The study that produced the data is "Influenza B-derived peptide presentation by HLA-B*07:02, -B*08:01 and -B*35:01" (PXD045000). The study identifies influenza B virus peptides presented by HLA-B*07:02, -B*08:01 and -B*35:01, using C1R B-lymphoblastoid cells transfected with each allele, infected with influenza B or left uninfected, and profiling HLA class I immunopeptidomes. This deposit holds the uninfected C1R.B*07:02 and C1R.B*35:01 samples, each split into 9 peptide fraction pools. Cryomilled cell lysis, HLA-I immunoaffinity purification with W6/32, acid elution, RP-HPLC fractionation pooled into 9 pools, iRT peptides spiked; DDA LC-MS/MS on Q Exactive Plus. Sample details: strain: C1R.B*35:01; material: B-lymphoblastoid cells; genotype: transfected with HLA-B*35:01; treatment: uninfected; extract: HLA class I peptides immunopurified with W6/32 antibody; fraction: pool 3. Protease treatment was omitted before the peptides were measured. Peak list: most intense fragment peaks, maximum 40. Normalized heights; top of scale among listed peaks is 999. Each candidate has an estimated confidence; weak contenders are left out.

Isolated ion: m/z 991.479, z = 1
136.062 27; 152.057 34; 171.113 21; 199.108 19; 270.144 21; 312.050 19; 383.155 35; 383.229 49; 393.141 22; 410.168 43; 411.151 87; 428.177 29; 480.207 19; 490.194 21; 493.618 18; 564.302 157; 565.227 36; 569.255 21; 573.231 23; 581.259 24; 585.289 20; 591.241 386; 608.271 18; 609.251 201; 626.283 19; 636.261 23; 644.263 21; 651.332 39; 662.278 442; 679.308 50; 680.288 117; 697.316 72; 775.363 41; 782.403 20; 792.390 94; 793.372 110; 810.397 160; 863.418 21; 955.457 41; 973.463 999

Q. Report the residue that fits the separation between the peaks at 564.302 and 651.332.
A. The residue matching the gap of 87.030 is serine (S), residue mass 87.032.

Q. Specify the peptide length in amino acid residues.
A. Residues: 9.

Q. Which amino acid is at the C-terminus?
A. Y, tyrosine.

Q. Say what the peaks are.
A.
- y5, 564.302
- y6, 651.332
- y8, 863.418
- b4, 428.177
- b6, 626.283
- b7, 697.316
- b8, 810.397
- b4-H2O, 410.168
- b4-NH3, 411.151
- b6-H2O, 608.271
- b6-NH3, 609.251
- b7-H2O, 679.308
- b7-NH3, 680.288
- b8-H2O, 792.390
- b8-NH3, 793.372
- a8, 782.403
- prec-H2O, 973.463
- int. PT-CO, 171.113
- int. PT, 199.108
- int. PTA, 270.144
- int. PTAL, 383.229
- int. PDSPTA, 569.255

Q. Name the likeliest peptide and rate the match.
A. QPDSPTALY (99%)

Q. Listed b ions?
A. b4, b6, b7 and b8.